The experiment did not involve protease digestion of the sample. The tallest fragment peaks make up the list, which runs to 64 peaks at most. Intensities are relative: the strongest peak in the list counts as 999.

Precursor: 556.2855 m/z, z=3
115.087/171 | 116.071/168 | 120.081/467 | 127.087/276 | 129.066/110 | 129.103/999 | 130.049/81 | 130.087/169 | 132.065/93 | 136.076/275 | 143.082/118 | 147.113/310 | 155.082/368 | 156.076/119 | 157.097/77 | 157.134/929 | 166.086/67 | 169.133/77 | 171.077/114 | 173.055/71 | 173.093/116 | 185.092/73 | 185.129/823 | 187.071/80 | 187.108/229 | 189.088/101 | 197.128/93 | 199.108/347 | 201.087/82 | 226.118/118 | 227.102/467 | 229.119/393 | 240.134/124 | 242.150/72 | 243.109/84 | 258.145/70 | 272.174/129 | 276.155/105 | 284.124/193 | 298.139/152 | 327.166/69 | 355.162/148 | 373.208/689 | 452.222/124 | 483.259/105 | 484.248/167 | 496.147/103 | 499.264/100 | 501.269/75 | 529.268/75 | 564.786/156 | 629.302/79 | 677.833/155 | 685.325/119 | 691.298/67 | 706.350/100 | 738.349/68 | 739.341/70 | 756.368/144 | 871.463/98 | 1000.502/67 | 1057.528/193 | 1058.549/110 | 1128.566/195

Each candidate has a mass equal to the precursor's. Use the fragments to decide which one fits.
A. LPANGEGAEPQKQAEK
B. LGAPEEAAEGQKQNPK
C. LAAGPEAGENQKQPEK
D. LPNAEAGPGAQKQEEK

Option C: LAAGPEAGENQKQPEK. A count of matched b and y ions gives 2 for A, 2 for B, 15 for C and 2 for D.

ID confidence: 99%
Ions assigned: 129.103 -> y1-H2O, 130.087 -> y1-NH3, 147.113 -> y1, 157.134 -> a2, 185.129 -> b2, 187.108 -> y3++, 226.118 -> int. AGP, 258.145 -> y2-H2O, 276.155 -> y2, 284.124 -> int. GPE, 298.139 -> int. PEA, 355.162 -> int. QPE, 373.208 -> y3, 483.259 -> y4-H2O, 499.264 -> int. NQKQ, 501.269 -> y4, 529.268 -> y9++, 564.786 -> y10++, 629.302 -> y11++, 677.833 -> y12++, 706.350 -> y13++, 871.463 -> y7, 1000.502 -> y8, 1057.528 -> y9, 1128.566 -> y10